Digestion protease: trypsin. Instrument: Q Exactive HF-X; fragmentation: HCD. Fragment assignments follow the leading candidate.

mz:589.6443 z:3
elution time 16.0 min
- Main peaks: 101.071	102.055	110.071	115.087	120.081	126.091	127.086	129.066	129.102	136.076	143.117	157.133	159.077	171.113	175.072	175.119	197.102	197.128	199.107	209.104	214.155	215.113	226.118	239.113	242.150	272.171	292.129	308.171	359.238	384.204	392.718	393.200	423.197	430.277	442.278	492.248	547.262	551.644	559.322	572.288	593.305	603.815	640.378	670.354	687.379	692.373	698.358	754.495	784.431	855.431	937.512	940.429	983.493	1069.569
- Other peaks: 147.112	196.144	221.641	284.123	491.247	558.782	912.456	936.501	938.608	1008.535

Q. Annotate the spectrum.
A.
imm(Y)	136.076
imm(K(ac)-NH3)	126.091
imm(H)	110.071
y7	784.431
y5	559.322
y1	175.119
y7^2	392.718
b9	983.493
y4	430.277
y6	687.379
y6-NH3	670.354
int HGLD	423.197
int PQ	226.118
a2	101.071
b2	129.066
int GL	171.113
y7-NH3^2	384.204
int K[Acetyl]H	308.171
imm(E)	102.055
b3	292.129
y11^2	603.815
imm(K(ac))	143.117
y3	359.238
b6	698.358
y10	1069.569
b9^2	492.248

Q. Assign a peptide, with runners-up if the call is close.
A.
* AGYVK[Acetyl]HGLDPQEAALR (confidence 0.99)

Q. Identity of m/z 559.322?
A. That peak, m/z 559.322, is y5: the last 5 residues (EAALR), charge 1+.